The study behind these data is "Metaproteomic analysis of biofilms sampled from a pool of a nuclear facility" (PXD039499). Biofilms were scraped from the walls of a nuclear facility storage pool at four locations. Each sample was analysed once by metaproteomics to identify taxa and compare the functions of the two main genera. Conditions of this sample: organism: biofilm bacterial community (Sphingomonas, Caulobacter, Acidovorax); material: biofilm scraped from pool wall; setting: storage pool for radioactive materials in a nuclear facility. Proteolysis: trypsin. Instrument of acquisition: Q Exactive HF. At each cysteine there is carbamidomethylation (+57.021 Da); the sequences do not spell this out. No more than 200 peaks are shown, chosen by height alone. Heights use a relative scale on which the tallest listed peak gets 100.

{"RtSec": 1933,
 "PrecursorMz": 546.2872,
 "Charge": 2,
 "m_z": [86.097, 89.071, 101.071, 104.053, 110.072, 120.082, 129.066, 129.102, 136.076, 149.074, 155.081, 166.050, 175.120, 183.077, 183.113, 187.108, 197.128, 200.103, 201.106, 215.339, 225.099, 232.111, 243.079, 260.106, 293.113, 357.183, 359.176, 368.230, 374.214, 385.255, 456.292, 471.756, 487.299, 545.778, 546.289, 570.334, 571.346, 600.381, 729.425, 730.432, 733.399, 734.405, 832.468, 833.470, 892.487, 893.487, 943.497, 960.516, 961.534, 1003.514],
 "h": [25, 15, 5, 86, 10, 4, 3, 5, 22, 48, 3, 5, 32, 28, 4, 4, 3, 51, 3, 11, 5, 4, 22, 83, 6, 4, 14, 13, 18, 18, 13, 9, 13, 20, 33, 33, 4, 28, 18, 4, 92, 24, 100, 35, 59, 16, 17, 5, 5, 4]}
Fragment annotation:
175.120 → y1 +R
385.255 → y3 +PL
456.292 → y4 +A
570.334 → y5 +N
733.399 → y6 +Y
832.468 → y7 +V
960.516 → y8 +Q
260.106 → b2 +MQ
359.176 → b3 +V
368.230 → y3-NH3
943.497 → y8-NH3
243.079 → b2-NH3
232.111 → a2
546.289 → p²⁺
86.097 → imm(L/I)
101.071 → imm(Q)
104.053 → imm(M)
136.076 → imm(Y)
734.405 → y6 iso1
833.470 → y7 iso1
Candidate: MQVYNAPLR
Estimated confidence: 99%
Mass error: +0.5 ppm
Share of listed intensity explained: 62%
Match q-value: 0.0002
Order not shown by the fragments: P7-L8